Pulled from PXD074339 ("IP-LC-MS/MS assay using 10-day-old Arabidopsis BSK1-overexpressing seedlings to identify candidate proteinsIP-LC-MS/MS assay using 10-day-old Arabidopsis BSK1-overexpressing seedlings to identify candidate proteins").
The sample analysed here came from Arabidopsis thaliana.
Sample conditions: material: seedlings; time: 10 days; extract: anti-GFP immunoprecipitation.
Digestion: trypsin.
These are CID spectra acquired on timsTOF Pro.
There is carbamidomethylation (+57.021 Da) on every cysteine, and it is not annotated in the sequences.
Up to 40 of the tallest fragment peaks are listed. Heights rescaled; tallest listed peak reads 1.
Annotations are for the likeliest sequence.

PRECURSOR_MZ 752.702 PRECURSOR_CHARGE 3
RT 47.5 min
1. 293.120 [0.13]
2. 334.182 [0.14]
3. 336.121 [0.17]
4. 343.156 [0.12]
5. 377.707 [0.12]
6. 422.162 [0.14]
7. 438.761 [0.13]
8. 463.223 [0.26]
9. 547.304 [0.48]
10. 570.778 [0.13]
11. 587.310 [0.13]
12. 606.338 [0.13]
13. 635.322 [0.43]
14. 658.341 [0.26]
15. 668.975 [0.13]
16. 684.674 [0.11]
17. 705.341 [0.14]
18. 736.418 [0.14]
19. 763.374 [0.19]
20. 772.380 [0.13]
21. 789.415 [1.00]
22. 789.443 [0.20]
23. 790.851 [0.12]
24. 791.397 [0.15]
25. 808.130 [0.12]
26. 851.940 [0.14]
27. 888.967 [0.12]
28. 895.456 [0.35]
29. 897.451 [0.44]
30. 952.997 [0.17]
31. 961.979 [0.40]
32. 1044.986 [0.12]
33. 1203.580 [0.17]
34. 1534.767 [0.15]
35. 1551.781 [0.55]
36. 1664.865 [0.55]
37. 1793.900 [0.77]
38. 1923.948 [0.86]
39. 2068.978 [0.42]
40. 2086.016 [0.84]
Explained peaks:
  334.182 b3
  336.121 int. YGD
  422.162 int. YEE
  463.223 b4
  547.304 y4
  658.341 y5-NH3
  705.341 b6
  772.380 y6-NH3
  789.415 y6
  791.397 b14++
  897.451 y15++
  961.979 y16++
  1203.580 y10
  1534.767 y13-NH3
  1551.781 y13
  1664.865 y14
  1793.900 y15
  2068.978 y17-NH3
  2086.016 y17
Candidates, best first:
* AVYEELGKYGDLENQVLCR (prob. 90%)
PTMs: only the fixed ones
Matched intensity: 64%
Measured neutral mass: 2255.084 Da
Stretches of unproven order: A1-V2, G7-Y9, G10-E13, V16-R19